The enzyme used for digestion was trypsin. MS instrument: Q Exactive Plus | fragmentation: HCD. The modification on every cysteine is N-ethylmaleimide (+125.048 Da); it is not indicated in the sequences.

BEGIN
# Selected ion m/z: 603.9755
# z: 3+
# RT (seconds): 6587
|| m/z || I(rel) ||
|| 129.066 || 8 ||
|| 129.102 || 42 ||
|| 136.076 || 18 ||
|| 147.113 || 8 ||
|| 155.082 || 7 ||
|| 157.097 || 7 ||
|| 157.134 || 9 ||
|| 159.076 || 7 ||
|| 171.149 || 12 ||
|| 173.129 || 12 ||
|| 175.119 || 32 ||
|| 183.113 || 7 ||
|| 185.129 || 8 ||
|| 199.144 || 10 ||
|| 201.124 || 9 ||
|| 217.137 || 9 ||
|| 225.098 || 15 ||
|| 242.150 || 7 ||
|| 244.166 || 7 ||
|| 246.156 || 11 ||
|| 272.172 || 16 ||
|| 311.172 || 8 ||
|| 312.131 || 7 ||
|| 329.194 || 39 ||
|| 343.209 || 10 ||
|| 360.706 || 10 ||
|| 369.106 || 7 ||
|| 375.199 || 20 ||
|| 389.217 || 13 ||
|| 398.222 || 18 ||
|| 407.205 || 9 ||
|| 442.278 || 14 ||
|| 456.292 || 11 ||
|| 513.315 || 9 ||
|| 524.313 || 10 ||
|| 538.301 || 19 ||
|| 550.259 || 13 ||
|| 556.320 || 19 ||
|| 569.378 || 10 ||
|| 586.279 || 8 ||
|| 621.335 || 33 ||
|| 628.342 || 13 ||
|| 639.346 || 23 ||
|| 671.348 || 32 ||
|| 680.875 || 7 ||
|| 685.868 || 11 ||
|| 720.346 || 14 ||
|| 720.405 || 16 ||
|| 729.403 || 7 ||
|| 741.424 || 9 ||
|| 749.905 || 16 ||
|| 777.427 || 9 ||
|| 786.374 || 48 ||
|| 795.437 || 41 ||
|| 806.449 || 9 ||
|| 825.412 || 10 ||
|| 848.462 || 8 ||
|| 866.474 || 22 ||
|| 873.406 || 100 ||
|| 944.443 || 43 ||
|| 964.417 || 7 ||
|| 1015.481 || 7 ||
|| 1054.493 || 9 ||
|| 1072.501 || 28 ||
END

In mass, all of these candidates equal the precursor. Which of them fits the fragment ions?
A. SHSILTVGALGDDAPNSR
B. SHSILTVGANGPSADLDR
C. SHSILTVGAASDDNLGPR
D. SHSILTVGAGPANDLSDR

The answer is C, SHSILTVGAASDDNLGPR. Counting the matched b and y ions gives 13 for A, 13 for B, 18 for C and 13 for D.

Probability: 99%
Assigned peaks: internal GA = 129.066, internal VG-CO = 129.102, internal GP = 155.082, internal VG = 157.097, internal AS = 159.076, internal SI-CO = 173.129, y1 = 175.119, internal SI-H2O = 183.113, internal SI = 201.124, b2 = 225.098, y2 = 272.172, b6-H2O²⁺ = 311.172, b3 = 312.131, y3 = 329.194, b7-H2O²⁺ = 360.706, b8-H2O²⁺ = 389.217, b8²⁺ = 398.222, b4-H2O = 407.205, y4 = 442.278, b5 = 538.301, y5 = 556.320, b6-H2O = 621.335, b6 = 639.346, y6 = 671.348, b7-H2O = 720.405, b8-H2O = 777.427, y7 = 786.374, b8 = 795.437, b9-H2O = 848.462, b9 = 866.474, y8 = 873.406, y9 = 944.443, y10 = 1015.481, y11-H2O = 1054.493, y11 = 1072.501